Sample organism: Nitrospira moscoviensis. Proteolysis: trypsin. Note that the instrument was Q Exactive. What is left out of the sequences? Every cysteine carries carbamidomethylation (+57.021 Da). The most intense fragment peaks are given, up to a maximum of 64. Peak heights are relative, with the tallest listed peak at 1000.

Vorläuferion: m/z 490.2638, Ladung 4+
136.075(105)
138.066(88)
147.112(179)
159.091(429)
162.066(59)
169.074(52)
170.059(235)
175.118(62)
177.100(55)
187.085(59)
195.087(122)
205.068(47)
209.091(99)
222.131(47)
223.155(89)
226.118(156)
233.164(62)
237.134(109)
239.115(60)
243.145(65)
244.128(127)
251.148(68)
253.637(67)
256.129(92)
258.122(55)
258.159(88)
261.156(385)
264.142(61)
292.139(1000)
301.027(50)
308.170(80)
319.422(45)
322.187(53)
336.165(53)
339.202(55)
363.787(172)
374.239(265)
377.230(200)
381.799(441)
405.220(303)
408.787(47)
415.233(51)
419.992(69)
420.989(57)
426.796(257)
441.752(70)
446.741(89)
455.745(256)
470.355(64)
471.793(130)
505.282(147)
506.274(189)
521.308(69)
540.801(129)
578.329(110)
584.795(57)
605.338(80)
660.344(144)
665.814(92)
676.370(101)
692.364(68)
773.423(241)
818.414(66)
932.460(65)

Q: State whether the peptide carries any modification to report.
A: No modification to report.

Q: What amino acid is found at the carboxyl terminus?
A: Lysine [K].

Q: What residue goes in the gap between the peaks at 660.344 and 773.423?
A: The peaks are 113.079 apart, matching leucine or isoleucine (L/I) with residue mass 113.084.

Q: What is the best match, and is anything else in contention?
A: PGHIPSAIHVAWNGFLNK 0.99

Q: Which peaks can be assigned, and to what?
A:
b3: 292.139
imm(W): 159.091
y2: 261.156
b4: 405.220
y3: 374.239
b9++: 455.745
b8: 773.423
a4: 377.230
internal PSAIH: 506.274
y1: 147.112
b10++: 505.282
b7: 660.344
b11++: 540.801
y2-NH3: 244.128
internal GH: 195.087
y5: 578.329
internal HV: 237.134
internal PSA: 256.129
b9-H2O++: 446.741
internal HI-CO: 223.155
internal GHI: 308.170
internal PSAIHV: 605.338
y4: 521.308
internal HI: 251.148
y6: 692.364
y8-NH3: 932.460
y2-H2O: 243.145
a3: 264.142
y10-NH3++: 584.795
internal AW: 258.122
internal AIH: 322.187

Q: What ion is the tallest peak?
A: The m/z 292.139 peak is b3, meaning the first 3 residues (PGH), charge 1+.

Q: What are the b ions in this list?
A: b3, b4, b7, b8, b9, b10 and b11.

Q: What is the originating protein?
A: Sulfurtransferase (NITMOv2_3597, A0A0K2GGM9), residues 187 to 204.

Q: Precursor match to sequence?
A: The calculated m/z equals 490.2653; accordingly, the error equals -3.1 ppm.